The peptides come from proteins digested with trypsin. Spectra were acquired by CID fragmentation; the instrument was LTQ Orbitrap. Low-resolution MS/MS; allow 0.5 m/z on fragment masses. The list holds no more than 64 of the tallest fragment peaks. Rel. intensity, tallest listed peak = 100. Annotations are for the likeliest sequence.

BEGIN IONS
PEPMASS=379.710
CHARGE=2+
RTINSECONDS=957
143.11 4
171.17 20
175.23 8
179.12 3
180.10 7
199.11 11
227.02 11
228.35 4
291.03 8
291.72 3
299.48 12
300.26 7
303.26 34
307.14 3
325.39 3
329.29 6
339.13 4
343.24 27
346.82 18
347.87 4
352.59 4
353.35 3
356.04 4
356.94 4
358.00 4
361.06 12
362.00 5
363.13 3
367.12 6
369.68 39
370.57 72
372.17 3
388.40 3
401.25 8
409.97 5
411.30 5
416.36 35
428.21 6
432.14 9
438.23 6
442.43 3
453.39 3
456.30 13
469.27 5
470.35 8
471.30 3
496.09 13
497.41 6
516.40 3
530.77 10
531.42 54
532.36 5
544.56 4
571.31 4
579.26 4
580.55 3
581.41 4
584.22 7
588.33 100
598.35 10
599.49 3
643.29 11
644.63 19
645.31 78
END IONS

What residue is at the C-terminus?
Arginine (R)

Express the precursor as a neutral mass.
Using (m/z − 1.00728) × 2, the mass is 757.405 Da.

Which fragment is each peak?
y6+ = 588.33, y7+ = 645.31, parent-H2O++ = 370.57, y5+ = 531.42, y4+ = 416.36, y3+ = 303.26, b4+ = 343.24, b2+ = 171.17, b5+ = 456.30, y1+ = 175.23, b5-H2O+ = 438.23, y5+ isotope = 532.36, y6-NH3+ = 571.31

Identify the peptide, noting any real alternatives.
LGGDLGAR
Confidence: 99%
Close rivals: none in contention

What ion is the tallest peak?
The ion observed at m/z 588.33 is y6+. It represents the last 6 residues (GDLGAR), charge 1+.